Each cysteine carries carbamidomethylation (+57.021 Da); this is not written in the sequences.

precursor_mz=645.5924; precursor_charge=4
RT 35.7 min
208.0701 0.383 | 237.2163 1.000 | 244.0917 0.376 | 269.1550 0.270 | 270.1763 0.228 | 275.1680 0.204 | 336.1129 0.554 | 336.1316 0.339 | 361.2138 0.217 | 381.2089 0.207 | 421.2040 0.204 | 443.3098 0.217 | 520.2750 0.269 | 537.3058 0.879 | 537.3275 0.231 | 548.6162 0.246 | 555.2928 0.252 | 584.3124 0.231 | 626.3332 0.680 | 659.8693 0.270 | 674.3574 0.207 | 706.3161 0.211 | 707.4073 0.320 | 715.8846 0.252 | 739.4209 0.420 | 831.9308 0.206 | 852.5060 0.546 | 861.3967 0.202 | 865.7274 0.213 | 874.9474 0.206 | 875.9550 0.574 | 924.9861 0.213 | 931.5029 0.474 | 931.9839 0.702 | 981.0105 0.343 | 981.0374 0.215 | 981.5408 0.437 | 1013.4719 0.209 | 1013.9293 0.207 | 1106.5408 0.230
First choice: GDYLAVVLSSQEHTQVLLHQVSR
Confidence in the match: 90%
Modified residues: none; Molecular formula: C113H183N33O36; Monoisotopic mass: 2578.3503 Da; Precursor error: -3.8 ppm; Cleavages seen: 8 of 22; From protein: Ribosome biogenesis protein BOP1 (Bop1, P97452); Species: Mus musculus; Measured neutral mass: 2578.340 Da; Residues whose order the peaks leave open: G1-Y3, L4-V6, S9-V16, H19-Q20, V21-R23
Fragment assignments:
208.0701 0.383 [n/a] | 237.2163 1.000 [n/a] | 244.0917 0.376 [n/a] | 269.1550 0.270 [n/a] | 270.1763 0.228 [n/a] | 275.1680 0.204 [n/a] | 336.1129 0.554 [b3] | 336.1316 0.339 [n/a] | 361.2138 0.217 [y3] | 381.2089 0.207 [n/a] | 421.2040 0.204 [n/a] | 443.3098 0.217 [n/a] | 520.2750 0.269 [n/a] | 537.3058 0.879 [n/a] | 537.3275 0.231 [n/a] | 548.6162 0.246 [n/a] | 555.2928 0.252 [n/a] | 584.3124 0.231 [n/a] | 626.3332 0.680 [y5] | 659.8693 0.270 [n/a] | 674.3574 0.207 [n/a] | 706.3161 0.211 [n/a] | 707.4073 0.320 [n/a] | 715.8846 0.252 [n/a] | 739.4209 0.420 [y6] | 831.9308 0.206 [n/a] | 852.5060 0.546 [y7] | 861.3967 0.202 [n/a] | 865.7274 0.213 [n/a] | 874.9474 0.206 [y15++] | 875.9550 0.574 [n/a] | 924.9861 0.213 [n/a] | 931.5029 0.474 [y16++] | 931.9839 0.702 [n/a] | 981.0105 0.343 [n/a] | 981.0374 0.215 [y17++] | 981.5408 0.437 [y17++ M+1] | 1013.4719 0.209 [n/a] | 1013.9293 0.207 [n/a] | 1106.5408 0.230 [n/a]

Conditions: Sample organism: Mus musculus. The study asks how macrophage metabolism and proteome are reprogrammed in two mouse models of beta-globin disorders: Berkeley sickle cell mice (Berk-ss) and beta-thalassemia mice (Hbbth3/+). Both are compared with background C57BL6/J mice. Spleen macrophages, liver macrophages and peripheral blood mononuclear cells were profiled by metabolomics and proteomics. Experimental condition: material: spleen macrophages; health: beta-thalassemia; genotype: Hbbth3/+ (heterozygous beta1/beta2 globin deletion). Peptides were produced with trypsin as the protease. Mass spectrometer: timsTOF Pro 2.